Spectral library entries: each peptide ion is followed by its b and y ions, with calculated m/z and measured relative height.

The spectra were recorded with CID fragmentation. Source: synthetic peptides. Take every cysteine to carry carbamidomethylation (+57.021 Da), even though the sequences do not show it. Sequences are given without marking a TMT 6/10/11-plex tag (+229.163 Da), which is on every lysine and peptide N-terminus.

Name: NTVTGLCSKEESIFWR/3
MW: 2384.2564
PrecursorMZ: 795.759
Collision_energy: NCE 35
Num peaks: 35
344.2131 33 b(1)
361.1983 9 y(2)
445.2608 29 b(2)
508.2667 22 y(3)
544.3292 34 b(3)
621.3508 9 y(4)
645.3769 24 b(4)
662.3666 12 y(8)²⁺
702.3984 34 b(5)
705.8826 69 y(9)²⁺
708.3828 75 y(5)
710.4052 41 b(9)²⁺
774.9265 94 b(10)²⁺
785.8979 17 y(10)²⁺
815.4824 28 b(6)
837.4254 48 y(6)
839.4478 97 b(11)²⁺
842.4399 11 y(11)²⁺
870.9507 43 y(12)²⁺
882.9637 68 b(12)²⁺
921.4745 90 y(13)²⁺
939.5058 100 b(13)²⁺
966.4680 23 y(7)
971.0087 64 y(14)²⁺
975.5131 17 b(7)
1013.0400 79 b(14)²⁺
1021.5325 74 y(15)²⁺
1062.5452 11 b(8)
1106.0796 79 b(15)²⁺
1323.7258 4 y(8)
1410.7579 6 y(9)
1570.7886 4 y(10)
1683.8726 3 y(11)
1740.8940 3 y(12)
1841.9418 2 y(13)

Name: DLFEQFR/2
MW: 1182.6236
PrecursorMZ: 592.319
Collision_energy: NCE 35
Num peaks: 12
175.1190 11 y(1)
322.1874 6 y(2)
345.1971 58 b(1)
450.2459 69 y(3)
458.2812 31 b(2)
579.2885 9 y(4)
605.3496 44 b(3)
726.3569 24 y(5)
734.3922 100 b(4)
839.4410 69 y(6)
862.4508 82 b(5)
1009.5192 33 b(6)

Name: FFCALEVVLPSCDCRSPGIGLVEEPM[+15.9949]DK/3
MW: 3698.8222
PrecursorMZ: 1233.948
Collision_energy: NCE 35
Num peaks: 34
376.2757 21 y(1)
684.3377 14 b(3)
735.3909 21 y(4)
755.3748 14 b(4)
864.4334 14 y(5)
868.4589 21 b(5)
966.9897 50 y(15)²⁺
997.5015 43 b(6)
1042.5018 14 b(15)²⁺
1086.0179 7 b(16)²⁺
1096.5698 50 b(7)
1163.0551 7 b(18)²⁺
1195.6383 79 b(8)
1196.5609 100 y(19)²⁺
1205.6285 21 y(8)
1219.5970 7 b(19)²⁺
1253.1029 14 y(20)²⁺
1262.6500 7 y(9)
1302.6371 21 y(21)²⁺
1304.6498 14 b(21)²⁺
1308.7223 86 b(9)
1352.1713 21 y(22)²⁺
1354.1840 21 b(22)²⁺
1416.6926 14 y(23)²⁺
1418.7053 43 b(23)²⁺
1473.2346 7 y(24)²⁺
1483.2266 86 b(24)²⁺
1508.7532 7 y(25)²⁺
1529.8082 14 y(12)
1588.7686 14 y(26)²⁺
1662.3027 14 y(27)²⁺
1662.7842 50 b(27)²⁺
1767.8647 43 b(13)
1772.9414 29 y(14)

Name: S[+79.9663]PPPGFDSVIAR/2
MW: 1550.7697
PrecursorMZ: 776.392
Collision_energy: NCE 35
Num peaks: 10
397.1686 33 b(1)
529.7851 1 y(10)²⁺
545.3406 14 y(5)
578.3115 4 y(11)²⁺
660.3675 1 y(6)
745.3483 1 b(5)
961.5101 5 y(9)
1007.4437 6 b(7)
1058.5629 4 y(10)
1155.6157 100 y(11)

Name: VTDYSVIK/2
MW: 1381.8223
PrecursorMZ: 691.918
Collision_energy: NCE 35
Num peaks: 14
329.2386 15 b(1)
376.2757 33 y(1)
430.2863 6 b(2)
489.3598 19 y(2)
545.3132 100 b(3)
588.4282 10 y(3)
675.4603 18 y(4)
708.3766 9 b(4)
795.4086 10 b(5)
838.5236 76 y(5)
894.4770 17 b(6)
953.5505 11 y(6)
1007.5611 20 b(7)
1054.5981 30 y(7)

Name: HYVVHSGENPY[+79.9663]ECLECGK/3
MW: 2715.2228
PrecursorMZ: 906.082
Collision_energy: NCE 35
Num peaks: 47
315.1841 3 b(3)²⁺
367.2291 8 b(1)
376.2757 20 y(1)
418.2309 2 y(5)²⁺
433.2972 19 y(2)
476.7637 9 b(6)²⁺
498.2462 2 y(6)²⁺
505.2745 11 b(7)²⁺
530.2924 10 b(2)
562.7675 2 y(7)²⁺
569.7958 28 b(8)²⁺
593.3278 45 y(3)
626.8173 90 b(9)²⁺
629.3608 30 b(3)
675.3436 26 b(10)²⁺
684.2823 7 y(8)²⁺
722.3704 48 y(4)
728.4293 44 b(4)
732.8087 100 y(9)²⁺
789.8302 13 y(10)²⁺
796.8585 16 b(11)²⁺
835.4545 31 y(5)
854.3515 11 y(11)²⁺
861.3798 72 b(12)²⁺
865.4882 76 b(5)
882.8622 21 y(12)²⁺
926.3782 8 y(13)²⁺
941.3951 19 b(13)²⁺
952.5202 19 b(6)
994.9077 14 y(14)²⁺
995.4852 44 y(6)
997.9371 28 b(14)²⁺
1009.5417 4 b(7)
1044.4419 11 y(15)²⁺
1062.4584 45 b(15)²⁺
1093.9761 8 y(16)²⁺
1124.5277 21 y(7)
1138.5842 17 b(8)
1142.4738 11 b(16)²⁺
1170.9845 15 b(17)²⁺
1175.5078 12 y(17)²⁺
1252.6272 47 b(9)
1349.6799 3 b(10)
1367.5574 9 y(8)
1464.6102 43 y(9)
1578.6531 8 y(10)
1721.7522 2 b(12)

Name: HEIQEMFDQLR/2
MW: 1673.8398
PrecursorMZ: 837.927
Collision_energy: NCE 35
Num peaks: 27
288.2030 2 y(2)
339.6821 13 y(5)²⁺
367.2291 34 b(1)
416.2616 75 y(3)
433.7321 18 b(5)²⁺
496.2717 51 b(2)
499.2523 11 b(6)²⁺
531.2885 8 y(4)
572.7866 3 b(7)²⁺
590.2950 1 y(9)²⁺
609.3558 34 b(3)
630.3000 16 b(8)²⁺
678.3569 12 y(5)
694.3293 7 b(9)²⁺
737.4144 35 b(4)
750.8713 8 b(10)²⁺
809.3975 43 y(6)
866.4570 39 b(5)
938.4400 19 y(7)
997.4974 27 b(6)
1066.4987 34 y(8)
1144.5658 16 b(7)
1179.5826 61 y(9)
1259.5928 100 b(8)
1308.6252 50 y(10)
1387.6514 10 b(9)
1500.7355 13 b(10)

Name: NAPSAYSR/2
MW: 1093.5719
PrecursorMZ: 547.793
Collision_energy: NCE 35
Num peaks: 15
175.1190 15 y(1)
262.1510 5 y(2)
344.2131 62 b(1)
376.1903 5 y(7)²⁺
415.2502 62 b(2)
425.2143 5 y(3)
496.2514 4 y(4)
512.3030 9 b(3)
583.2834 6 y(5)
599.3350 18 b(4)
670.3721 88 b(5)
680.3362 100 y(6)
751.3734 60 y(7)
833.4355 63 b(6)
920.4675 39 b(7)

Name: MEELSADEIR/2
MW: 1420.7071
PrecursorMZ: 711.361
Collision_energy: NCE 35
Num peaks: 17
288.2030 51 y(2)
361.2107 9 b(1)
417.2456 44 y(3)
490.2533 18 b(2)
532.2725 4 y(4)
603.3097 5 y(5)
619.2959 26 b(3)
690.3417 13 y(6)
732.3799 18 b(4)
803.4258 22 y(7)
819.4120 12 b(5)
890.4491 11 b(6)
932.4683 22 y(8)
1005.4760 100 b(7)
1061.5110 18 y(9)
1134.5187 91 b(8)
1247.6027 15 b(9)